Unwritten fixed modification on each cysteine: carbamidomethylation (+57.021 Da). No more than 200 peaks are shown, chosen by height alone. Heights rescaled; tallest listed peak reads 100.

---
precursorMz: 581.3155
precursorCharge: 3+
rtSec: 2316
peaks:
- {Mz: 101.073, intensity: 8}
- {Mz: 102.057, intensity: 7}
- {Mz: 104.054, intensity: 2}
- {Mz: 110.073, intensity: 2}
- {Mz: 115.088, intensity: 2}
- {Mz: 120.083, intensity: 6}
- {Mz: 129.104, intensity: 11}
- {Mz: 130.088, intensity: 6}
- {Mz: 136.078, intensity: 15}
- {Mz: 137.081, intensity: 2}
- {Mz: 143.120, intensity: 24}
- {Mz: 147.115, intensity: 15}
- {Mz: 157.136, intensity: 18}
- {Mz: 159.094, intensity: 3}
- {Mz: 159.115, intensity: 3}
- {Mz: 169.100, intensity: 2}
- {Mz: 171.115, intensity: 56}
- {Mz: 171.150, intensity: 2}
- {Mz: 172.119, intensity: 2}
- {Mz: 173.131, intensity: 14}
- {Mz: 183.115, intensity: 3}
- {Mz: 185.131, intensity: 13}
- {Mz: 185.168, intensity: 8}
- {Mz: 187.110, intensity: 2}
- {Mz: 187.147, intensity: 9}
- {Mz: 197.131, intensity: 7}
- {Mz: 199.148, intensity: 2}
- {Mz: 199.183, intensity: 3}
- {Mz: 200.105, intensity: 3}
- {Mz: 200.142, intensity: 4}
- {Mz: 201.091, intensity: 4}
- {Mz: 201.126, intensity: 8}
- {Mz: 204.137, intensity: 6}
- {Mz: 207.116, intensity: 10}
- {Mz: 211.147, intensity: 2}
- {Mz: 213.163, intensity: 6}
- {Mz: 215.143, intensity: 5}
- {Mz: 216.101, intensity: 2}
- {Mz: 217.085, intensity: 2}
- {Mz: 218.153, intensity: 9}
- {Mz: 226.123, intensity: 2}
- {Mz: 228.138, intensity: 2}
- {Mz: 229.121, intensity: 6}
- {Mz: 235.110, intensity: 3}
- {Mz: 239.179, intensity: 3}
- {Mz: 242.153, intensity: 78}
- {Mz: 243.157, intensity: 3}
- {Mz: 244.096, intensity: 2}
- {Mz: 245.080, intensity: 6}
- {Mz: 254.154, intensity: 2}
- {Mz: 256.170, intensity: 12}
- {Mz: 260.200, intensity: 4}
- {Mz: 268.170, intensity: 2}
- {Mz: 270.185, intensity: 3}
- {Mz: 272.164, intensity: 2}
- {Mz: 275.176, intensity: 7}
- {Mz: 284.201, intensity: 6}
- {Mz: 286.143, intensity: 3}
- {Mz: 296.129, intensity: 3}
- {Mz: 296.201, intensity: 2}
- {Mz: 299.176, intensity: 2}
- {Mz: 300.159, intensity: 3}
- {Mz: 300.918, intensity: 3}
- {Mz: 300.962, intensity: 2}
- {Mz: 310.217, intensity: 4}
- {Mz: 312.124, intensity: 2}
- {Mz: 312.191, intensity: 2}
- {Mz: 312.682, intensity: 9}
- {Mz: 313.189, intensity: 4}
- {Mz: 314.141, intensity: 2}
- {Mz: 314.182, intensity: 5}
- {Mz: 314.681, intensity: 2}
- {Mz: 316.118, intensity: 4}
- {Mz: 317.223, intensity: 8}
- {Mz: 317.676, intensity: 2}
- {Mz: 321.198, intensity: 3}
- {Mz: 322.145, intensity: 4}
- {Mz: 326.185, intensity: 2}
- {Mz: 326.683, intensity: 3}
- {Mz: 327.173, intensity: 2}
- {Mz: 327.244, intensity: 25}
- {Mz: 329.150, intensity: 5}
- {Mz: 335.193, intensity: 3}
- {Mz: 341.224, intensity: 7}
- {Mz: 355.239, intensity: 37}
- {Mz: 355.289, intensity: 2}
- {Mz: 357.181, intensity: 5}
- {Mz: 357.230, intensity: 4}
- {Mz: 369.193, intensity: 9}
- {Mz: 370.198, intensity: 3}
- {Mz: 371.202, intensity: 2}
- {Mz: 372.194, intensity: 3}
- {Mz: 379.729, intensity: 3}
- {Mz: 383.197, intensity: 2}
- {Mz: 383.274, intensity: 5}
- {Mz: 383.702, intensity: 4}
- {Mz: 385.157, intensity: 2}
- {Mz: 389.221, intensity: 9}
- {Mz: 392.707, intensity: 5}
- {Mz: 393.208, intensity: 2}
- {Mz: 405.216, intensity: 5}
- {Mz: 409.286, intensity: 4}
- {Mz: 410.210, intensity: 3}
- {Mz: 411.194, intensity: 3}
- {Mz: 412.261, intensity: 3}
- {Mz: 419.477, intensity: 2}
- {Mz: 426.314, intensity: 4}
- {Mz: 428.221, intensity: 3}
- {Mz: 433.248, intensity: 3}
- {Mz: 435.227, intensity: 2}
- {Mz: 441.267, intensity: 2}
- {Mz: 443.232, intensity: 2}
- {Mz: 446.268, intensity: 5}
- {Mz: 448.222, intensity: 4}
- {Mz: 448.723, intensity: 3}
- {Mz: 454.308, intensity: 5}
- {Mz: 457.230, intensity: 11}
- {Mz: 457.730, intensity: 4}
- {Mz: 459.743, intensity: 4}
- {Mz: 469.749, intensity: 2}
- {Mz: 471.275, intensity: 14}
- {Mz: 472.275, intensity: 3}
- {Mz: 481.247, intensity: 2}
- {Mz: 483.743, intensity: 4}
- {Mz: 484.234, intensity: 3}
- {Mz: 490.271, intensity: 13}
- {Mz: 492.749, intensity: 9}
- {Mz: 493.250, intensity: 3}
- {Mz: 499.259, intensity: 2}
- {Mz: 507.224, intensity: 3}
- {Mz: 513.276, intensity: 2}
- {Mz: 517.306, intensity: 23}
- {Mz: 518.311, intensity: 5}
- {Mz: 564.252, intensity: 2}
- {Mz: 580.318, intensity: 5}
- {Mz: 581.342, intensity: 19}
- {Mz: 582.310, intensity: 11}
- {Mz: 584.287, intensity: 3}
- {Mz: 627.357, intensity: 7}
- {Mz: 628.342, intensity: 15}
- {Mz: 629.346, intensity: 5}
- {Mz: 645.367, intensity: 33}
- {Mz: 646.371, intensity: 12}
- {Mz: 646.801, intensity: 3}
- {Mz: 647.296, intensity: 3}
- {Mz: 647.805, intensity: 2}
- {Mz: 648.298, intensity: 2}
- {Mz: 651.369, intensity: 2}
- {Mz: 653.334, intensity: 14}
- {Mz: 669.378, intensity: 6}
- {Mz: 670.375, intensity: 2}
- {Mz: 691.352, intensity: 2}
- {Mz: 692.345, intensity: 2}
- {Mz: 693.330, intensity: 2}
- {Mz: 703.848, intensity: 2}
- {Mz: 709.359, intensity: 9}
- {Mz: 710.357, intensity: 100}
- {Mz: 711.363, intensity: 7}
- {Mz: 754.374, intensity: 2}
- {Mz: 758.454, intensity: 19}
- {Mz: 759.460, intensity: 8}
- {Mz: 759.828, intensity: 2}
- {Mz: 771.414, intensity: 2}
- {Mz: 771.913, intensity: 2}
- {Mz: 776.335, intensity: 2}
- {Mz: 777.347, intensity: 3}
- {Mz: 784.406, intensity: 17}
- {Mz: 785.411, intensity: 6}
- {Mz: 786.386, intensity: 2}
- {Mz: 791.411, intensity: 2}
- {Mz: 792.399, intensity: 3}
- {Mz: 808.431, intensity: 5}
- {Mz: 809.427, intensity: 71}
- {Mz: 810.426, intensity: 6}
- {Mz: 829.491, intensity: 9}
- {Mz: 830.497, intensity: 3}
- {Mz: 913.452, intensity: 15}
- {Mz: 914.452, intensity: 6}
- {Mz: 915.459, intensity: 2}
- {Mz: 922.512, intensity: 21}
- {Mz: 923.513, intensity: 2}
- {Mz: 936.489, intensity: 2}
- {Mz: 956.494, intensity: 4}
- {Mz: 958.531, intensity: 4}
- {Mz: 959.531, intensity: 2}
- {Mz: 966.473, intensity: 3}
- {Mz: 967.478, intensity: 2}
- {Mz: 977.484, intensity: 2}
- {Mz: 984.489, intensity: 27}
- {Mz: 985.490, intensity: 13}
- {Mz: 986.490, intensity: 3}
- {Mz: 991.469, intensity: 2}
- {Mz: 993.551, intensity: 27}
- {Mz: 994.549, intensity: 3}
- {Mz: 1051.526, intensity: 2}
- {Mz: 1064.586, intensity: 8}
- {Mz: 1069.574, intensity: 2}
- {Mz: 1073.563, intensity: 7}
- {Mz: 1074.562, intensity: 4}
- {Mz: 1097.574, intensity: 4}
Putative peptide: SLRNPTDEAIQAEVAK
P(correct): 99%
Other candidates: none close
Mods: none
Elemental formula: C73H124N22O27
Precursor mass error: +13.8 ppm
Explained intensity: 34%
Bonds covered: 13 of 15
Organism: Brochothrix thermosphacta
Observed mass: 1740.925 Da
Residues whose order the peaks leave open: S1-L2, P5-T6
Fragment ions: y6 (645.367); b9 (984.489); y5 (517.306); y7 (758.454); b7 (784.406); y1 (147.115); y6-17 (628.342); b8 (913.452); a2 (173.131); b4 (471.275); b9 iso1 (985.490); y6 iso1 (646.371); y1-18 (129.104); b8(2+) (457.230); y2 (218.153); b9(2+) (492.749); y8 (829.491); imm Q (101.073); y3 (317.223); y7 iso1 (759.460); b2 (201.126); imm E (102.057); y10 (1073.563); y6-18 (627.357); y1-17 (130.088); b8 iso1 (914.452); b7 iso1 (785.411); b6 (669.378); y4 (446.268); b7(2+) (392.707); y6-18(2+) (314.182); y5 iso1 (518.311); y6-17 iso1 (629.346); int. QAE (329.150); int. AIQ (313.189); b8(2+) iso1 (457.730); b10 (1097.574); y2-18 (200.142); y9 (958.531); a9 (956.494); b3 (357.230); int. DEA (316.118); b7-18(2+) (383.702); y10 iso1 (1074.562); b8-18(2+) (448.222); b9-18(2+) (483.743); b9-17(2+) (484.234); b6(2+) (335.193); y3(2+) (159.115); y8 iso1 (830.497); b9 iso2 (986.490); b9(2+) iso1 (493.250); y7(2+) (379.729); b4 iso1 (472.275); b2-18 (183.115); int. AEV (300.159); b6-17(2+) (326.683); int. PTD-18 (296.129); b8-18(2+) iso1 (448.723); int. QAEV (428.221); b9-18 (966.473); b6-18(2+) (326.185); b7(2+) iso1 (393.208); b6-18 (651.369); b6 iso1 (670.375); y9 iso1 (959.531); y14(2+) iso1 (771.913); b8 iso2 (915.459); y14(2+) (771.414); a10 (1069.574); int. PTD (314.141); y6-18(2+) iso1 (314.681); b9-18 iso1 (967.478)

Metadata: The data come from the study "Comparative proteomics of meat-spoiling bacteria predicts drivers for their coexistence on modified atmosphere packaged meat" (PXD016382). The sample: material: bacterial cells; medium: meat simulation medium; time: exponential growth phase. Digestion: trypsin. MS2 spectra: HCD, acquired on Q Exactive HF-X.